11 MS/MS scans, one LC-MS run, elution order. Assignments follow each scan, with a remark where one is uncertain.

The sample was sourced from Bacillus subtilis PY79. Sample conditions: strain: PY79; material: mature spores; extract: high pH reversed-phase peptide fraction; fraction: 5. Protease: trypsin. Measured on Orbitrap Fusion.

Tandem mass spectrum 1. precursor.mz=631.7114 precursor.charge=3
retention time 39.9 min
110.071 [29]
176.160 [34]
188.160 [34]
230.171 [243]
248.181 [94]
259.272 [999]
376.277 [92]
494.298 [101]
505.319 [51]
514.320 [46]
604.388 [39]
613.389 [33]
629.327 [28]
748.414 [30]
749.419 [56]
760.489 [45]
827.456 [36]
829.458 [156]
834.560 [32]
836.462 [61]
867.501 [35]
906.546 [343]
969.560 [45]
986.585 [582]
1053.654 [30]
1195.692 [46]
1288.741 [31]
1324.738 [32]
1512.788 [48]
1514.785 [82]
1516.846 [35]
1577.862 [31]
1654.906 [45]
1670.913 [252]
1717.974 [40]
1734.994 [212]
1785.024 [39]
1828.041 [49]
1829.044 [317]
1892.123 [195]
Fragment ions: y1 +K[+229.1629] = 376.277 | y2 +E = 505.319 | y3 +V = 604.388 | y4 +R = 760.489 | y6 +PE = 986.585 | b4 = 906.546 | b7 +PER = 1288.741 | b9 +VE = 1516.846 | y6-NH3 = 969.560 | precursor = 1892.123 | intact tag = 230.171
Best candidate: [+229.1629]-K[+229.1629]GFDPERVEK[+229.1629] picked at isotope +1 - near certain, 99%
Monoisotopic mass: 1891.1136 Da
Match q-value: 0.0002
Residues whose order the peaks leave open: K1-D4, P5-E6

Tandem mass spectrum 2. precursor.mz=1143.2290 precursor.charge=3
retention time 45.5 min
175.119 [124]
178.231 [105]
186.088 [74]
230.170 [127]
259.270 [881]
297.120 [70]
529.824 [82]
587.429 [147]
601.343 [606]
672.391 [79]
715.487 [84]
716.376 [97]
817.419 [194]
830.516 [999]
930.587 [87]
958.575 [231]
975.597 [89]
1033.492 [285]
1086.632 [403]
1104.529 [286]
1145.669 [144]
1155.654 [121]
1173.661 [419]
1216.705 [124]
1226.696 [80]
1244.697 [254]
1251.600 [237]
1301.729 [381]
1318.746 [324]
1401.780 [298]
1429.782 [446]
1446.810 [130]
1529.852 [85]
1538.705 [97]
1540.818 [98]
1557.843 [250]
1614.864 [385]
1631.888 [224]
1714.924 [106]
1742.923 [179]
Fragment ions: y1 +R = 175.119 | y5 = 601.343 | y6 +D = 716.376 | y7 +T = 817.419 | y9 +SE = 1033.492 | y10 +A = 1104.529 | y11 +F = 1251.600 | y14 +GTE = 1538.705 | b1 +[+229.1629]-K[+229.1629] = 587.429 | b2 +Q = 715.487 | b3 +N[+0.9840] = 830.516 | b4 +Q = 958.575 | b5 +Q = 1086.632 | b6 +S = 1173.661 | b7 +A = 1244.697 | b8 +G = 1301.729 | b9 +Q = 1429.782 | b10 +Q = 1557.843 | b11 +G = 1614.864 | b12 +Q = 1742.923 | b6-H2O = 1155.654 | b7-H2O = 1226.696 | b10-NH3 = 1540.818 | a6 = 1145.669 | a7 = 1216.705 | a9 = 1401.780 | a10 = 1529.852 | a12 = 1714.924 | internal GQ = 186.088 | intact tag = 230.170
Best candidate: [+229.1629]-K[+229.1629]QN[+0.9840]QQSAGQQGQFGTEFASETDAQQVR - very likely, 95%
Monoisotopic mass: 3426.6806 Da
Error: -4.5 ppm
Source protein: Small, acid-soluble spore protein gamma-type (sspE, P07784)
Residues whose order the peaks leave open: G14-E16, S19-E20, A23-V26

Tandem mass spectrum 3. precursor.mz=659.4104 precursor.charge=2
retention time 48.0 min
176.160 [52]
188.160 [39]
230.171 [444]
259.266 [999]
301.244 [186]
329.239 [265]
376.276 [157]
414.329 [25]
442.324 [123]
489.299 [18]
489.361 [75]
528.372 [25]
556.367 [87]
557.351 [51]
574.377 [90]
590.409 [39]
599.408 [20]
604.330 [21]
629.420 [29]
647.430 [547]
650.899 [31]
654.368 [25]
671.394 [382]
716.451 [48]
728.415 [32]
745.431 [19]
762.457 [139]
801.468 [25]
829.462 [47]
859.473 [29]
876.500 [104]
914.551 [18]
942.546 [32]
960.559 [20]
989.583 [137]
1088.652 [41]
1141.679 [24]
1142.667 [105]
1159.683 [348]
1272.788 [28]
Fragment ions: y1 +K[+229.1629] = 376.276 | y2 +L = 489.361 | y3 +T = 590.409 | y4 +G = 647.430 | y5 +N[+0.9840] = 762.457 | y6 +N = 876.500 | y7 +L = 989.583 | b1 +[+229.1629]-V = 329.239 | b2 +L = 442.324 | b3 +N = 556.367 | b4 +N[+0.9840] = 671.394 | b5 +G = 728.415 | b6 +T = 829.462 | b7 +L = 942.546 | y4-H2O = 629.420 | y5-NH3 = 745.431 | y6-NH3 = 859.473 | b4-NH3 = 654.368 | a1 = 301.244 | a2 = 414.329 | a3 = 528.372 | a6 = 801.468 | a7 = 914.551 | precursor-NH3(2+) = 650.899 | intact tag = 230.171
Best candidate: [+229.1629]-VLNN[+0.9840]GTLK[+229.1629] - near certain, 99%
Monoisotopic mass: 1316.8069 Da
Error: -0.5 ppm
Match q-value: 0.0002
Source protein: Pyruvate kinase (pyk, P80885)
Residues whose order the peaks leave open: none

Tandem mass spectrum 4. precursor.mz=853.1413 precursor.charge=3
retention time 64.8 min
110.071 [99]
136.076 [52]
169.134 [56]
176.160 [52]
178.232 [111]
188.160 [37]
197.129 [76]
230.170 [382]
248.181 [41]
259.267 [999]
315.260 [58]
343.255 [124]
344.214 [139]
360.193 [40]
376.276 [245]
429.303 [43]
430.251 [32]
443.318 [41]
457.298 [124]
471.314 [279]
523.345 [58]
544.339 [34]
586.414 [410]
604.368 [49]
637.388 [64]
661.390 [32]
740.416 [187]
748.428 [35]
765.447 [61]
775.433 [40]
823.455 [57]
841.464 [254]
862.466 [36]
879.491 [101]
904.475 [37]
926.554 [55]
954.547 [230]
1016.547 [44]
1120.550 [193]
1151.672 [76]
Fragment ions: y1 +K[+229.1629] = 376.276 | y2 +F = 523.345 | y3 +N = 637.388 | y4 +Q = 765.447 | y5 +N = 879.491 | y6 +H = 1016.547 | b1 +[+229.1629]-L = 343.255 | b2 +Q = 471.314 | b5 +PGD = 740.416 | b6 +T = 841.464 | b7 +L = 954.547 | y4-NH3 = 748.428 | y5-NH3 = 862.466 | b6-H2O = 823.455 | a1 = 315.260 | a2 = 443.318 | a7 = 926.554 | internal PVY = 360.193 | immonium H = 110.071 | immonium Y = 136.076 | intact tag = 230.170
Best candidate: [+229.1629]-LQPGDTLPVYVQHNQNFK[+229.1629] picked at isotope +1 - near certain, 99%
Monoisotopic mass: 2555.3902 Da
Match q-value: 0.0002
Source protein: Sulfite reductase [NADPH] flavoprotein alpha-component (cysJ, O32214)
Residues whose order the peaks leave open: P3-D5, P8-Q12

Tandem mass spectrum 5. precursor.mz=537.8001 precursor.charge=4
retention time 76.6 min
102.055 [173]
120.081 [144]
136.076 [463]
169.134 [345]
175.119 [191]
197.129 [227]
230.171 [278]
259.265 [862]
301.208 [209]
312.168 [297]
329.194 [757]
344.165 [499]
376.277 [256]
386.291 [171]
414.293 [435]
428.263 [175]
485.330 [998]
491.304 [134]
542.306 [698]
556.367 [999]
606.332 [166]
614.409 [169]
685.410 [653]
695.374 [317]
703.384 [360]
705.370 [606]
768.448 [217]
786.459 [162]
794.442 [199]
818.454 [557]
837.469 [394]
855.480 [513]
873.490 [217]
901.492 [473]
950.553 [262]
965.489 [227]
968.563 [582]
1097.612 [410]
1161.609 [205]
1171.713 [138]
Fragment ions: y1 +R = 175.119 | y3 +PG = 329.194 | y4 +V = 428.263 | y5 +N = 542.306 | y6 +Y = 705.370 | y7 +L = 818.454 | y8 +M[+15.9949] = 965.489 | y10 +PV = 1161.609 | b1 +[+229.1629]-A = 301.208 | b2 +I = 414.293 | b3 +A = 485.330 | b4 +A = 556.367 | b5 +E = 685.410 | b6 +T = 786.459 | b7 +S = 873.490 | y3-NH3 = 312.168 | y8-CH4SO = 901.492 | y10-CH4SO = 1097.612 | b6-H2O = 768.448 | b7-H2O = 855.480 | b8-H2O = 968.563 | internal PV-CO = 169.134 | internal PV = 197.129 | internal PVM[+15.9949] = 344.165 | immonium E = 102.055 | immonium Y = 136.076 | intact tag = 230.171
Best candidate: [+229.1629]-AIAAETSLPVM[+15.9949]LYNVPGR picked at isotope +1 - near certain, 99%
Monoisotopic mass: 2146.1659 Da
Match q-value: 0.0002
Source protein: 4-hydroxy-tetrahydrodipicolinate synthase (dapA, Q04796)
Residues whose order the peaks leave open: P9-V10, P16-G17

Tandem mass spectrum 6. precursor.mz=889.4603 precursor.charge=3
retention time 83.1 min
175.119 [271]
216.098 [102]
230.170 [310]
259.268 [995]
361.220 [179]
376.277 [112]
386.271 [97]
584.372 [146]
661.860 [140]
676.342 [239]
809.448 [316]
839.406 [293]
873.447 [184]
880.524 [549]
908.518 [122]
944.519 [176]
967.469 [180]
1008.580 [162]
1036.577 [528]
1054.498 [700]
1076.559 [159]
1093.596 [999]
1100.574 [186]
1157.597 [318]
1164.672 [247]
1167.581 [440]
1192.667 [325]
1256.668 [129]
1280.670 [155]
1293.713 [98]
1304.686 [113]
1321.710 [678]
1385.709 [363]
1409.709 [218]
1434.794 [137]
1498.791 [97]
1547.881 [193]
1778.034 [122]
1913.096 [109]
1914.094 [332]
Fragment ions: y1 +R = 175.119 | y3 +SV = 361.220 | y5 +WE = 676.342 | y6 +Y = 839.406 | y7 +Q = 967.469 | y8 +S = 1054.498 | y9 +L = 1167.581 | y10 +L = 1280.670 | y11 +E = 1409.709 | b1 +[+229.1629]-R = 386.271 | b5 = 873.447 | b7 +VQ = 1100.574 | b8 +G = 1157.597 | b9 +V = 1256.668 | b10 +E = 1385.709 | b11 +L = 1498.791 | b5-CH4SO = 809.448 | b6-CH4SO = 908.518 | b7-CH4SO = 1036.577 | b8-CH4SO = 1093.596 | b9-CH4SO = 1192.667 | b10-CH4SO = 1321.710 | b11-CH4SO = 1434.794 | b12-CH4SO = 1547.881 | a3 = 584.372 | intact tag = 230.170
Best candidate: [+229.1629]-RPEM[+15.9949]NVQGVELLSQYWESVR picked at isotope +1 - near certain, 98%
Monoisotopic mass: 2664.3533 Da
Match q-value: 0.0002
Source protein: Pyruvate carboxylase (pyc, Q9KWU4)
Residues whose order the peaks leave open: P2-N5, V6-Q7, W16-E17, S18-V19

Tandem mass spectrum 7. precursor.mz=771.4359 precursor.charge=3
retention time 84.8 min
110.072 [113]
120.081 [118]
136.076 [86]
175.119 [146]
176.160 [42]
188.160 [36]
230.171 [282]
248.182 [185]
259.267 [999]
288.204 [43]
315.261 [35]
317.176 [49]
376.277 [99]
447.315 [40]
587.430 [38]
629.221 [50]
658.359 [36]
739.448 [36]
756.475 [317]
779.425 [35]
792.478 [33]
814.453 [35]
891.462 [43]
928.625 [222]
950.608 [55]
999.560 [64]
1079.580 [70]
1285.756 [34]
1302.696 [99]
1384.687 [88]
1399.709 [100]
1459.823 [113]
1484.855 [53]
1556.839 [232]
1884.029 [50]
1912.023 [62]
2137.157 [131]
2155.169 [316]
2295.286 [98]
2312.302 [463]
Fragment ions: y1 +R = 175.119 | y2 +L = 288.204 | y7 = 756.475 | y10 +AGD = 999.560 | y13 +YAE[+21.9819] = 1384.687 | b1 +[+229.1629]-K[+229.1629] = 587.430 | b4 +LLD = 928.625 | b10 = 1556.839 | b14 = 1912.023 | y7-NH3 = 739.448 | a14 = 1884.029 | precursor = 2312.302 | immonium Y = 136.076 | intact tag = 230.171
Best candidate: [+229.1629]-K[+229.1629]LLDYAEAGDNIGALLR + a sodium ion in place of a proton (+21.982 Da) (site open) - toss-up, 40% or anything else - toss-up, 60%

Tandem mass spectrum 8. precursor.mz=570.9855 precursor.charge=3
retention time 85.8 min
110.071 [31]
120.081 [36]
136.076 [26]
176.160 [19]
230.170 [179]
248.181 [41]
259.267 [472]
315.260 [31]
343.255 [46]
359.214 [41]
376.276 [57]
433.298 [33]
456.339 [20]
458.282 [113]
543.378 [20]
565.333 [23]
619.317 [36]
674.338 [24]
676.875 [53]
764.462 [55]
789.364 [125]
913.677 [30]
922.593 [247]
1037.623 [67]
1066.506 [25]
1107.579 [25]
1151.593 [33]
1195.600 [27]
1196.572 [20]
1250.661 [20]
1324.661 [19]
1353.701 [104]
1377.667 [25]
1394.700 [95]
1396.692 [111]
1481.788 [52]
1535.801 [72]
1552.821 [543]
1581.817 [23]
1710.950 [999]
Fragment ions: no ion series assigned
Best candidate: unknown

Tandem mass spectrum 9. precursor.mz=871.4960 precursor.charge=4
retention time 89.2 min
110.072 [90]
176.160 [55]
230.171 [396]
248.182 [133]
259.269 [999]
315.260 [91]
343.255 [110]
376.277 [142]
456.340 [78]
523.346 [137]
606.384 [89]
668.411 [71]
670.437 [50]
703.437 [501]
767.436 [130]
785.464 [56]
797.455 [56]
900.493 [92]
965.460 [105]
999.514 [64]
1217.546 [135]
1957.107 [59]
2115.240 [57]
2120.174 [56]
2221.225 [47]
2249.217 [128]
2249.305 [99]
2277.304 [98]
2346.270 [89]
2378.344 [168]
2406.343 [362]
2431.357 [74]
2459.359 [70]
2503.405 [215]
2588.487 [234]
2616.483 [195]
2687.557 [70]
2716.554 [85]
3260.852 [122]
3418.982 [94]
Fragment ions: y1 +K[+229.1629] = 376.277 | y2 +F = 523.346 | y4 +PM[+15.9949] = 767.436 | b1 +[+229.1629]-I = 343.255 | b2 +L = 456.340 | b4 +VD = 670.437 | b5 +D = 785.464 | b6 +D = 900.493 | b13 = 2277.304 | b14 +E = 2406.343 | b15 +P = 2503.405 | b16 +L = 2616.483 | y3-CH4SO = 606.384 | y4-CH4SO = 703.437 | a1 = 315.260 | a13 = 2249.305 | a14 = 2378.344 | a16 = 2588.487 | intact tag = 230.171
Best candidate: [+229.1629]-ILVDDDEELK[+229.1629]QK[+229.1629]YEPLVPM[+15.9949]FK[+229.1629] picked at isotope +1 - very likely, 95%
Monoisotopic mass: 3480.9601 Da
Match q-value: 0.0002
Source protein: Ribonuclease R (rnr, O32231)
Residues whose order the peaks leave open: V3-D4, E7-Y13, P18-M19

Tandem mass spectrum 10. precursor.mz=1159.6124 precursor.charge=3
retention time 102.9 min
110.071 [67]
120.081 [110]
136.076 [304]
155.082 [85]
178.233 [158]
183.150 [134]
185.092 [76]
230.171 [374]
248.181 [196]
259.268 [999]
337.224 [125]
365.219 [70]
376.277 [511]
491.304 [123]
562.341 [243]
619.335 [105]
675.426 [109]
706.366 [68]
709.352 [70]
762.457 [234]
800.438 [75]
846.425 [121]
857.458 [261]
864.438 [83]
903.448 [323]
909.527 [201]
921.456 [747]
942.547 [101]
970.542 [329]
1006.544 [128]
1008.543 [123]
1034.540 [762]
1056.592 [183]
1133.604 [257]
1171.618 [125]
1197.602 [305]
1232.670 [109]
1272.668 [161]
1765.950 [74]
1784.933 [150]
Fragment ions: y1 +K[+229.1629] = 376.277 | y2 +D = 491.304 | y3 +A = 562.341 | y4 +I = 675.426 | y5 +S = 762.457 | y6 +F = 909.527 | y7 +F = 1056.592 | y8 +D = 1171.618 | y9 +T = 1272.668 | b3 +[+229.1629]-M[+15.9949]EL = 619.335 | b4 +S = 706.366 | b6 +GT = 864.438 | b7 +G = 921.456 | b8 +I = 1034.540 | b9 +Y = 1197.602 | b6-CH4SO = 800.438 | b6-H2O = 846.425 | b7-CH4SO = 857.458 | b7-H2O = 903.448 | b8-CH4SO = 970.542 | b9-CH4SO = 1133.604 | b10-CH4SO = 1232.670 | a8 = 1006.544 | internal PG = 155.082 | internal PGPI = 365.219 | immonium F = 120.081 | immonium Y = 136.076 | intact tag = 230.171
Best candidate: [+229.1629]-M[+15.9949]ELSGTGIYVTTVNPGPIQTDFFSIADK[+229.1629] picked at isotope +1 - very likely, 95%
Monoisotopic mass: 3474.7998 Da
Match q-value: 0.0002
Source protein: Uncharacterized oxidoreductase YqjQ (yqjQ, P54554)
Residues whose order the peaks leave open: M1-L3, G5-T6, V10-Q19

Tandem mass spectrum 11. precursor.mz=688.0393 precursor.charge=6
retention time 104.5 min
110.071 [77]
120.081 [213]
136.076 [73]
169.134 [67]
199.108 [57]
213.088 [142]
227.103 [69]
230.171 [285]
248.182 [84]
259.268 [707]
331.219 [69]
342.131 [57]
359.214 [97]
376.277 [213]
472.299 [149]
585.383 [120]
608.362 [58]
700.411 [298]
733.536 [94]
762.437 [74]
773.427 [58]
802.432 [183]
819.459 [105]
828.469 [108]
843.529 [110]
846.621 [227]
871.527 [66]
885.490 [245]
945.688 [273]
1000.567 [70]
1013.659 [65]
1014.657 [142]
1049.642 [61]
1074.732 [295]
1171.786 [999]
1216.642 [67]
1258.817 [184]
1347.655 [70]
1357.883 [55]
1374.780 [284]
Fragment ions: y1 +K[+229.1629] = 376.277 | y2 +K[+229.1629] = 733.536 | y3 +L = 846.621 | y4 +V = 945.688 | y5 +E = 1074.732 | y6 +P = 1171.786 | y7 +S = 1258.817 | y8 +V = 1357.883 | b1 +[+229.1629]-E = 359.214 | b2 +I = 472.299 | b3 +L = 585.383 | b4 +D = 700.411 | b5 +Q = 828.469 | b6 +G = 885.490 | a1 = 331.219 | internal PE-CO = 199.108 | internal PD = 213.088 | internal PE = 227.103 | immonium H = 110.071 | immonium F = 120.081 | intact tag = 230.171
Best candidate: [+229.1629]-EILDQGM[+15.9949]ESDGFIFNLGHGVFPDVSPEVLK[+229.1629]K[+229.1629] picked at isotope +2 - very likely, 85% or anything else - long shot, 15%
Monoisotopic mass: 4120.1800 Da
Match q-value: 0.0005
Source protein: Uroporphyrinogen decarboxylase (hemE, P32395)
Residues whose order the peaks leave open: M7-D23